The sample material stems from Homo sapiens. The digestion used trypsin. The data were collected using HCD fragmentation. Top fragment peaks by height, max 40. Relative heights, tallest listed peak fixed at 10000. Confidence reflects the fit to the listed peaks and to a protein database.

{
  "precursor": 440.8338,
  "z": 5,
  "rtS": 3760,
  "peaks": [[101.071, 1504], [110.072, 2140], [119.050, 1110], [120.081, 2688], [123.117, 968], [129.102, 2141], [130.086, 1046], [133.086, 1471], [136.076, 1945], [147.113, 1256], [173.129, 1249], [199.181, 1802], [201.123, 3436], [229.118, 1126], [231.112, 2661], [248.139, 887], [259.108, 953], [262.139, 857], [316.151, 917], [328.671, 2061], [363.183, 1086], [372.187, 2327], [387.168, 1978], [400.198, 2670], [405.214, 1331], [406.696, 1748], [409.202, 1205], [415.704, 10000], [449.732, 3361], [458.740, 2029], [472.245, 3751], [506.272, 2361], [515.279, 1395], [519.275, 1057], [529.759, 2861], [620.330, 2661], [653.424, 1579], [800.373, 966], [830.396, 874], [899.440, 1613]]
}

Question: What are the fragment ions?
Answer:
147.113  y(1)+ +K
262.139  y(2)+ +D
519.275  y(4)+ +EK
328.671  y(5)++ +H
372.187  y(6)++ +S
830.396  y(7)+ +S
415.704  y(7)++
472.245  y(8)++ +L
529.759  y(9)++ +D
409.202  b(6)++
458.740  b(7)++ +V
515.279  b(8)++ +L
129.102  y(1)-H2O+
130.086  y(1)-NH3+
363.183  y(6)-H2O++
406.696  y(7)-H2O++
259.108  b(2)-NH3+
387.168  b(3)-NH3+
800.373  b(6)-NH3+
400.198  b(6)-H2O++
899.440  b(7)-NH3+
449.732  b(7)-H2O++
506.272  b(8)-H2O++
620.330  b(10)-H2O++
101.071  a(1)+
248.139  a(2)+
173.129  LS-CO internal
201.123  LS internal
229.118  LD internal
316.151  DLS internal
405.214  QYL internal
110.072  imm. H
120.081  imm. F
136.076  imm. Y

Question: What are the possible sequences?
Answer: QFQYLHVLLDLSSHEKDK
Estimated confidence: 99%

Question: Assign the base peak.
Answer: m/z 415.704 corresponds to y(7)++, i.e. the last 7 residues (SSHEKDK), charge 2+.

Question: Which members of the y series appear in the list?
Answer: y1, y2, y4, y5, y6, y7, y8 and y9.

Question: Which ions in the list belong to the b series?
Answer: b6, b7 and b8.